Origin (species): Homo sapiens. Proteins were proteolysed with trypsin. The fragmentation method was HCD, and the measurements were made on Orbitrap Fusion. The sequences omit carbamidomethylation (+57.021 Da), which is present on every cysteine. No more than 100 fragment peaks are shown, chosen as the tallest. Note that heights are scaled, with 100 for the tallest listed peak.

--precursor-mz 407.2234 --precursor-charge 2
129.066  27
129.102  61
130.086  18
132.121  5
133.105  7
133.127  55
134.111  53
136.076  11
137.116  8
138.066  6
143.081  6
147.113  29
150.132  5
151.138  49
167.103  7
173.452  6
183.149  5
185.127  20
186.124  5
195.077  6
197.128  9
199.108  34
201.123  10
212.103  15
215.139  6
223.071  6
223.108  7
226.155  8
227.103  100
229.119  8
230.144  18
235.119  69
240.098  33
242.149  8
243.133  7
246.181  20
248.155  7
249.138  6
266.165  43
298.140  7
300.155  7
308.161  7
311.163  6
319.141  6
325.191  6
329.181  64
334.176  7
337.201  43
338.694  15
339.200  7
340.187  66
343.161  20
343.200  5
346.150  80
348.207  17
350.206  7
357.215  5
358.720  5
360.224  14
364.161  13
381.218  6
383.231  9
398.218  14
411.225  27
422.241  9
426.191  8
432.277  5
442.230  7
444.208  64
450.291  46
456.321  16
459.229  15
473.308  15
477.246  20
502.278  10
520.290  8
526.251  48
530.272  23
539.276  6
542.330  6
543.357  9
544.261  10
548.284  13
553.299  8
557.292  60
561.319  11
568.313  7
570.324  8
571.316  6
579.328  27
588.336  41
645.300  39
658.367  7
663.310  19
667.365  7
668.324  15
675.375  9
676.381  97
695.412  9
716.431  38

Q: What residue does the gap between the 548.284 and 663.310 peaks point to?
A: The distance between the peaks is 115.026, which fits the residue mass of aspartate (D), 115.027.

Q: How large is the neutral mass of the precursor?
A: A neutral mass of 812.432 Da follows from (m/z − 1.00728) × 2.

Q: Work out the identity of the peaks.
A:
ion	m/z
y1 +K(+4)	151.138
y2 +D	266.165
y3 +A	337.201
y5 +EL	579.328
y6 +P	676.381
y6++	338.694
b2 +HP	235.119
b3 +E	364.161
b4 +L	477.246
b5 +A	548.284
b6 +D	663.310
y1-H2O	133.127
y1-NH3	134.111
y2-H2O	248.155
y2-NH3	249.138
y4-H2O	432.277
y5-H2O	561.319
y6-H2O	658.367
b3-H2O	346.150
b5-H2O	530.272
b6-H2O	645.300
a5	520.290
p-H2O++	398.218
int LAD	300.155
int PEL	340.187
int PELA	411.225
int PELAD	526.251

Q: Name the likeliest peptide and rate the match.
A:
1) HPELADK(+4): 99%

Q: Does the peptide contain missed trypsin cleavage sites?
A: Zero.